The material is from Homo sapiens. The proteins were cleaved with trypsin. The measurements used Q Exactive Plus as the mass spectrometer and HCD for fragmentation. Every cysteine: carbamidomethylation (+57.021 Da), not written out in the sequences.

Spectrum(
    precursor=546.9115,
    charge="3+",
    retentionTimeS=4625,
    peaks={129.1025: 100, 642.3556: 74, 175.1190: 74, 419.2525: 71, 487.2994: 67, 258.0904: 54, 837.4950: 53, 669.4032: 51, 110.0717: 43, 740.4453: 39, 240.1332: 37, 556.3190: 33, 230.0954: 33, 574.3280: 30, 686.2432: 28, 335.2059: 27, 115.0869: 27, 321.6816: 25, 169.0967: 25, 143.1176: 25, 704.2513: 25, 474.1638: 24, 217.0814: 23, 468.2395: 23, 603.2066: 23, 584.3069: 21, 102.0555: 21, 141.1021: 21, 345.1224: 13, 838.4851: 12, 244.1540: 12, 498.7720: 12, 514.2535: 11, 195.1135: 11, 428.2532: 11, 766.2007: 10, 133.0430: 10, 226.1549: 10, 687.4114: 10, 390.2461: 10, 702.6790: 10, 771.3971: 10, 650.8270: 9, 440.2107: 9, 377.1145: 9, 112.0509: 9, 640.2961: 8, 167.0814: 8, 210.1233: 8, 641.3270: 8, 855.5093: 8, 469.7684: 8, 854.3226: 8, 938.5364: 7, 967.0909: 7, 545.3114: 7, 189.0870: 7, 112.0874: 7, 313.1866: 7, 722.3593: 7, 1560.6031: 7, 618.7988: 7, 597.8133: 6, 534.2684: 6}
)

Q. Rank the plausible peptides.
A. PCSEETPAIS(ph)PSKR
Match probability: 99%

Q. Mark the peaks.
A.
y1+: 175.1190
y8-H3PO4++: 419.2525
y4+: 487.2994
b2+: 258.0904
y8-H3PO4+: 837.4950
y6-H3PO4+: 669.4032
y7-H3PO4+: 740.4453
y5-H3PO4+: 556.3190
a2+: 230.0954
b6-H2O+: 686.2432
y6-H3PO4++: 335.2059
int(PA): 169.0967
b6+: 704.2513
b4+: 474.1638
int(SE): 217.0814
y8++: 468.2395
b5+: 603.2066
immonium E: 102.0555
int(PA-CO): 141.1021
b3+: 345.1224
y4++: 244.1540
parent-H3PO4+++: 514.2535
immonium C(cam): 133.0430
y3+: 390.2461
int(CSE): 377.1145
y9-H3PO4+: 938.5364
int(SE-CO): 189.0870
immonium R-NH3: 112.0874
int(PSK): 313.1866

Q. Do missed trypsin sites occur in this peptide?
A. 1; cleavage was missed after K13.